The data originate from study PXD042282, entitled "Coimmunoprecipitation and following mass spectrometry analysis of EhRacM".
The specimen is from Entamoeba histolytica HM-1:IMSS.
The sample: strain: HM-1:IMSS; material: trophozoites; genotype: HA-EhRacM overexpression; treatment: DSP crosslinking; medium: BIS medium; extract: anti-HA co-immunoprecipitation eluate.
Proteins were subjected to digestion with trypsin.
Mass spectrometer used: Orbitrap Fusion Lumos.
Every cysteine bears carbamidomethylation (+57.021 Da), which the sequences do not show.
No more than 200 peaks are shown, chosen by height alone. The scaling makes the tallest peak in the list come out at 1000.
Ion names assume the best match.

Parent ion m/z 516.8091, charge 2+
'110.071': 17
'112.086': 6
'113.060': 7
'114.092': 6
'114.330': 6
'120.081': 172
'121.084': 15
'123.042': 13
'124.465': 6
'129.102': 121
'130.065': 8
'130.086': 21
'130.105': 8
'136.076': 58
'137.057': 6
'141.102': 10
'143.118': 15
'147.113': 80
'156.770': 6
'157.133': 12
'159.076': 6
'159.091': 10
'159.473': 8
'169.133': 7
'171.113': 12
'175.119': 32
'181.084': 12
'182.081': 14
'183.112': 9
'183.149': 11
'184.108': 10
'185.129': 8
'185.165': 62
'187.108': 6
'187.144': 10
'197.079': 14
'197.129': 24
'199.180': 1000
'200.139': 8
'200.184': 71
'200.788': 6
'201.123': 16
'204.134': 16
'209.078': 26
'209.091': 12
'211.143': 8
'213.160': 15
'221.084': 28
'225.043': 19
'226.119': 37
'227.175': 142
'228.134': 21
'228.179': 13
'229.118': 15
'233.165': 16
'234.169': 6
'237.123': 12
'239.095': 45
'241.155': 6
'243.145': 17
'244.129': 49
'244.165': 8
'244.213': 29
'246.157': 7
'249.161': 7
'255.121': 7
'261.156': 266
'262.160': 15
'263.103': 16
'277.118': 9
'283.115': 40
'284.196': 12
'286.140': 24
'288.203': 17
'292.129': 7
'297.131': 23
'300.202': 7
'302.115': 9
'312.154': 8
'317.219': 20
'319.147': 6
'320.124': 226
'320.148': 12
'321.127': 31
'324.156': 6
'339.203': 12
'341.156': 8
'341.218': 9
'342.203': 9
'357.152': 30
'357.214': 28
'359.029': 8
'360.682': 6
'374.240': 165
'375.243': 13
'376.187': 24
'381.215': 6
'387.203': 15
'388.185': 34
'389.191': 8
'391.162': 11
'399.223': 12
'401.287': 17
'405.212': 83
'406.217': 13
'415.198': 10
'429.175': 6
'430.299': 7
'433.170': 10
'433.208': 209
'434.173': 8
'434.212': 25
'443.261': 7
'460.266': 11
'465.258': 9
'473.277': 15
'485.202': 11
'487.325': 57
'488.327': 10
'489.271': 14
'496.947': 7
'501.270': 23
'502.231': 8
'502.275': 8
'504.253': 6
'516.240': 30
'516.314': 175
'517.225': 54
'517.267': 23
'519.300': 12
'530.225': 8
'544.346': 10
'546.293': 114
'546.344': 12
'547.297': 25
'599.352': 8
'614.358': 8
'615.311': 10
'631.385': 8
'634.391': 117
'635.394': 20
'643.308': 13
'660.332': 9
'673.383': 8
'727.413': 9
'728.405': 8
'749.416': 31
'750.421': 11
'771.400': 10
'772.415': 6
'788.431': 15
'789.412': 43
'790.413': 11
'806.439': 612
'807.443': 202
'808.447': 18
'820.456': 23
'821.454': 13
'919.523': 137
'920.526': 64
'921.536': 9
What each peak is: 199.18 (a2), 806.44 (y7), 261.16 (y2), 320.12 (internal-GDF), 433.21 (internal-IGDF), 807.44 (y7 iso1), 120.08 (imm. F), 374.24 (y3), 227.18 (b2), 919.52 (y8), 129.10 (y1-H2O), 634.39 (y5), 546.29 (b5), 147.11 (y1), 200.18 (a2 iso1), 920.53 (y8 iso1), 487.33 (y4), 244.13 (y2-NH3), 789.41 (y7-NH3), 749.42 (y6), 321.13 (internal-GDF iso1), 357.21 (y3-NH3), 434.21 (internal-IGDF iso1), 547.30 (b5 iso1), 286.14 (internal-IGD), 376.19 (internal-DFL), 130.09 (y1-NH3), 228.13 (internal-LN), 635.39 (y5 iso1), 808.45 (y7 iso2), 243.15 (y2-H2O), 263.10 (internal-DF), 262.16 (y2 iso1), 121.08 (imm. F iso1), 143.12 (internal-IG-CO), 788.43 (y7-H2O), 489.27 (internal-DFLL), 228.18 (b2 iso1), 375.24 (y3 iso1), 399.22 (b4), 284.20 (b3), 171.11 (internal-IG), 790.41 (y7-NH3 iso1), 460.27 (y8++), 750.42 (y6 iso1), 488.33 (y4 iso1), 921.54 (y8 iso2), 341.22 (internal-LLN), 244.17 (y4++), 200.14 (internal-LN-CO), 130.11 (y1-H2O iso1), 381.22 (b4-H2O)
Candidate peptides: {"LIGDFLLNK": "99%"}
Mods: none | Elemental formula: C49H81N11O13 | Calculated mass: 1031.6015 Da | Precursor mass error: +2.0 ppm | Bond coverage: 8 of 8 | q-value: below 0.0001 | Species: Entamoeba histolytica | Precursor neutral mass: 1031.604 Da | Residues the ladder does not order: none